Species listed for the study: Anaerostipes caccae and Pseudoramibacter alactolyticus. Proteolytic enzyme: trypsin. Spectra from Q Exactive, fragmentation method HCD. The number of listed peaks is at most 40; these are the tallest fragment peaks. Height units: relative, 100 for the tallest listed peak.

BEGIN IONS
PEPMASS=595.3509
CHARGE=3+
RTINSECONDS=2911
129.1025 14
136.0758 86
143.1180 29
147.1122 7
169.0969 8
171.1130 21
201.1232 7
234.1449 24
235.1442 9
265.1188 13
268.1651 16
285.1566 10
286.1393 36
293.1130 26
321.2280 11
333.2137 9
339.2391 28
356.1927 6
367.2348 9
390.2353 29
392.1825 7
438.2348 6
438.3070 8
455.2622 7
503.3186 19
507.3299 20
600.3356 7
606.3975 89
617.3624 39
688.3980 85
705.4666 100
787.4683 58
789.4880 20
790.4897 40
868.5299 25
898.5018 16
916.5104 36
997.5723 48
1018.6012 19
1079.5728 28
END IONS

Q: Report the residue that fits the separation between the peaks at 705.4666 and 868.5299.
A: The gap is 163.0633, which matches tyrosine (Y), residue mass 163.0633.

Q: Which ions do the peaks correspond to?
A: 147.1122: y1, 234.1449: y2, 333.2137: y3, 390.2353: y4, 503.3186: y5, 617.3624: y6, 688.3980: y7, 787.4683: y8, 916.5104: y9, 1079.5728: y10, 339.2391: b3, 507.3299: b5, 606.3975: b6, 705.4666: b7, 868.5299: b8, 997.5723: b9, 129.1025: y1-H2O, 600.3356: y6-NH3, 898.5018: y9-H2O, 321.2280: b3-H2O, 143.1180: int(AV-CO), 169.0969: int(PA), 171.1130: int(AV), 265.1188: int(YE-CO), 268.1651: int(PAV), 285.1566: int(VAN), 293.1130: int(YE), 356.1927: int(ANLG), 367.2348: int(PAVV), 392.1825: int(VYE), 136.0758: Imm-Y

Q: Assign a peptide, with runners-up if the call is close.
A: KPIPAVVYEVANLGVSK (confidence 0.99)